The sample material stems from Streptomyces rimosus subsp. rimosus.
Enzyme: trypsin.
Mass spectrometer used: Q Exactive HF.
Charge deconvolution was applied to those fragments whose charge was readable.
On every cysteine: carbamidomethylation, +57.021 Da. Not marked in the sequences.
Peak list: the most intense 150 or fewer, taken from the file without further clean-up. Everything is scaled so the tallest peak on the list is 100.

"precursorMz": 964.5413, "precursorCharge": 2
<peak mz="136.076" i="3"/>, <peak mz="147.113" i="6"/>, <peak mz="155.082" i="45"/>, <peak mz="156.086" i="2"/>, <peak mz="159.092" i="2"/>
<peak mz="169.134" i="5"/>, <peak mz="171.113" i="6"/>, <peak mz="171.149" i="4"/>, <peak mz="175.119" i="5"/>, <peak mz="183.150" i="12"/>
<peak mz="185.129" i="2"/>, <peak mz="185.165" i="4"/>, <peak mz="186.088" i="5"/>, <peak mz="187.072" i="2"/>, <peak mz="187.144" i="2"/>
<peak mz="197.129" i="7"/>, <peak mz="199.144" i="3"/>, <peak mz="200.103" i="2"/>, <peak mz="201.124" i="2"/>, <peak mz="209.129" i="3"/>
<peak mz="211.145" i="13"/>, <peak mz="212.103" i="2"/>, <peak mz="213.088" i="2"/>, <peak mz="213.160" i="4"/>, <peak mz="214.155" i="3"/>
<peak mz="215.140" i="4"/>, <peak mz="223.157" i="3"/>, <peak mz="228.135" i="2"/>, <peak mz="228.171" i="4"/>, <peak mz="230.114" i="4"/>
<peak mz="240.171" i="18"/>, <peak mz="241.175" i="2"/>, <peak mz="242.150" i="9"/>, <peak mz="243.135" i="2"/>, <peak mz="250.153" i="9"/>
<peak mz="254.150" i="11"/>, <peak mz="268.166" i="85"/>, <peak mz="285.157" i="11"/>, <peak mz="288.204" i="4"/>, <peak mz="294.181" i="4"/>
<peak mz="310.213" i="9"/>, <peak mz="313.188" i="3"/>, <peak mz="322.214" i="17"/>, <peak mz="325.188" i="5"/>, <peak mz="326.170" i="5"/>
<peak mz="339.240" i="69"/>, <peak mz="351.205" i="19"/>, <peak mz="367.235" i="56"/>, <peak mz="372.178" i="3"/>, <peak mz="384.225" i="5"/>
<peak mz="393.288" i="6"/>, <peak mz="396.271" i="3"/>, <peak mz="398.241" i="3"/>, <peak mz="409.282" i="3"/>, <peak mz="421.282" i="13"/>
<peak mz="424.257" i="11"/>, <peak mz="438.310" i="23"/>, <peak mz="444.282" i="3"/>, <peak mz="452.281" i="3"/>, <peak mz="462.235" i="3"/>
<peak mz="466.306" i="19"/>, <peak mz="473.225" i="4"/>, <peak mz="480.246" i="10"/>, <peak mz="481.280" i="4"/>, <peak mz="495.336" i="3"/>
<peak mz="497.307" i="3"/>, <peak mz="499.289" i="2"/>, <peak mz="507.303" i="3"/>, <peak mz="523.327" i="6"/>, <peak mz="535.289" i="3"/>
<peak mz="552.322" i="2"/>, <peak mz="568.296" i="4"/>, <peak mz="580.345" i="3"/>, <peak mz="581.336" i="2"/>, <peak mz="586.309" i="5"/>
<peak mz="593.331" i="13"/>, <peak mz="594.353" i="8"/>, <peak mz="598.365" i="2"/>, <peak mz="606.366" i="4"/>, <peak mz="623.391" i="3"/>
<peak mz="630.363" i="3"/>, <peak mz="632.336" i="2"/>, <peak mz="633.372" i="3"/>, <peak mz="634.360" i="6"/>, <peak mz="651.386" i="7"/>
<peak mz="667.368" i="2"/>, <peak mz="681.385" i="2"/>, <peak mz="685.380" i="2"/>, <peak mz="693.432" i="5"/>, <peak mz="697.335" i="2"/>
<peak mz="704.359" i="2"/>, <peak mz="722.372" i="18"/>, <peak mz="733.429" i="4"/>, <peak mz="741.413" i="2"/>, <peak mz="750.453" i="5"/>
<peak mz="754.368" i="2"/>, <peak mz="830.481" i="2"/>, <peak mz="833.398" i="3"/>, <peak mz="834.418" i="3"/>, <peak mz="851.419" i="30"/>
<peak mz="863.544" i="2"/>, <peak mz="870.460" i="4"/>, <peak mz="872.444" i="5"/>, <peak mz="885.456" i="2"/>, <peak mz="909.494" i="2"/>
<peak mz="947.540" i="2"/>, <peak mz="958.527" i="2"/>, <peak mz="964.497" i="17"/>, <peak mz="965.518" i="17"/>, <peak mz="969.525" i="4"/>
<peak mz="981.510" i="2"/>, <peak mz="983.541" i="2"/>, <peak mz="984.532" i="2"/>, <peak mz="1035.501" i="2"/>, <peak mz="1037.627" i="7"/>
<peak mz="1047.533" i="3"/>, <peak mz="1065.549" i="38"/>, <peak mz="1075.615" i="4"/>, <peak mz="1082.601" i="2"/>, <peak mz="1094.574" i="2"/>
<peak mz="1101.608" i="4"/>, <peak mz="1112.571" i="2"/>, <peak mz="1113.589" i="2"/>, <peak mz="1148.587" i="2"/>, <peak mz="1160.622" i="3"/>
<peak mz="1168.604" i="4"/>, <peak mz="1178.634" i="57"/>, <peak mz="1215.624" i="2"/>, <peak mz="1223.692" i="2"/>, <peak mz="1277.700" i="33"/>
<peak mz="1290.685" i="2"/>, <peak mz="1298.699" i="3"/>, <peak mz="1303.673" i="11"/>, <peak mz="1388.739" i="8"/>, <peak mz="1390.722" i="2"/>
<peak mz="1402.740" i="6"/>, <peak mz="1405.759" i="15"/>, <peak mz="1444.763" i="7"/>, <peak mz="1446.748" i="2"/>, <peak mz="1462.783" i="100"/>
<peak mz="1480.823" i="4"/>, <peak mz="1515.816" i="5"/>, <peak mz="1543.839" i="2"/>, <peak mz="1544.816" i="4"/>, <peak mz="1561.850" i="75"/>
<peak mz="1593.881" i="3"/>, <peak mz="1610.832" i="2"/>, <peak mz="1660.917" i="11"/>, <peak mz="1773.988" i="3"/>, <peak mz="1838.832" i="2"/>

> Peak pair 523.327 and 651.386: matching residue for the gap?
The match is glutamine (Q): gap 128.059, residue mass 128.059.

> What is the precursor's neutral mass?
1927.068 Da = 2 × (m/z − 1.00728).

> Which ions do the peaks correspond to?
147.113 [y1]; 155.082 [b2]; 156.086 [b2 isotope]; 171.149 [int VV-CO]; 183.150 [int PL-CO]; 185.165 [int LV-CO]; 186.088 [int GQ]; 187.072 [int EG]; 187.144 [int LT-CO]; 197.129 [int LT-H2O]; 199.144 [int VV]; 211.145 [int PL]; 213.160 [int LV]; 215.140 [int LT]; 228.135 [int QV]; 240.171 [a3]; 241.175 [a3 isotope]; 243.135 [int IE]; 250.153 [b3-H2O]; 268.166 [b3]; 285.157 [int VGQ]; 294.181 [y2]; 310.213 [int PLV]; 339.240 [a4]; 351.205 [y3]; 367.235 [b4]; 372.178 [int IEE]; 384.225 [int VVGQ]; 398.241 [int GQVL]; 409.282 [int PLVV]; 438.310 [a5]; 462.235 [y4-H2O]; 466.306 [b5]; 473.225 [int TIEE]; 480.246 [y4]; 523.327 [b6]; 593.331 [y5]; 623.391 [a7]; 633.372 [b7-H2O]; 634.360 [b7-NH3]; 651.386 [b7]; 704.359 [y6-H2O]; 722.372 [y6]; 733.429 [b8-NH3]; 750.453 [b8]; 851.419 [y7]; 863.544 [b9]; 1047.533 [y9-H2O]; 1065.549 [y9]; 1160.622 [y10-H2O]; 1178.634 [y10]; 1277.700 [y11]; 1388.739 [y12-NH3]; 1405.759 [y12]; 1444.763 [y13-H2O]; 1462.783 [y13]; 1543.839 [y14-H2O]; 1544.816 [y14-NH3]; 1561.850 [y14]; 1660.917 [y15]

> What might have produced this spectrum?
GPLVVGQVLTIEELEGFK
Estimated probability: 0.99
Lower-ranked matches: none in contention